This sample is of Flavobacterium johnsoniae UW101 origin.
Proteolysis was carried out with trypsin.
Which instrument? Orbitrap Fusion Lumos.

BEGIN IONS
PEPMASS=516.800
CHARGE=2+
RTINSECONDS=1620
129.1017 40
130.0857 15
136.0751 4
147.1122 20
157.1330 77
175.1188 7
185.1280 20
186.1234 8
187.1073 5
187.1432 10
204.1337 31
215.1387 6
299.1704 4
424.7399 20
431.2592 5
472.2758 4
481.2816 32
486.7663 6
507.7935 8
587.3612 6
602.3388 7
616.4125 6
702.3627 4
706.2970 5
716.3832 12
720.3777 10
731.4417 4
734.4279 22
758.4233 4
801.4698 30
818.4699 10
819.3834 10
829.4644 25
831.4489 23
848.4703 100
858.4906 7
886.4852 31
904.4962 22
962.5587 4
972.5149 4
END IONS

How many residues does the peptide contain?
10 amino acid residues.

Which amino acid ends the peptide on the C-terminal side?
K, lysine.

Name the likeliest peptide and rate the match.
1. ALNFRGGLGK (0.99)

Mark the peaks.
129.1017 y1-H2O
130.0857 y1-NH3
147.1122 y1
157.1330 a2
185.1280 b2
186.1234 y2-H2O
187.1073 y2-NH3
204.1337 y2
299.1704 b3
424.7399 y8++
431.2592 y5
481.2816 y9++
507.7935 prec-H2O++
587.3612 y6
602.3388 b5
716.3832 b7
734.4279 y7
801.4698 a8
829.4644 b8
831.4489 y8-NH3
848.4703 y8
858.4906 a9
886.4852 b9

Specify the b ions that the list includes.
b2, b3, b5, b7, b8 and b9.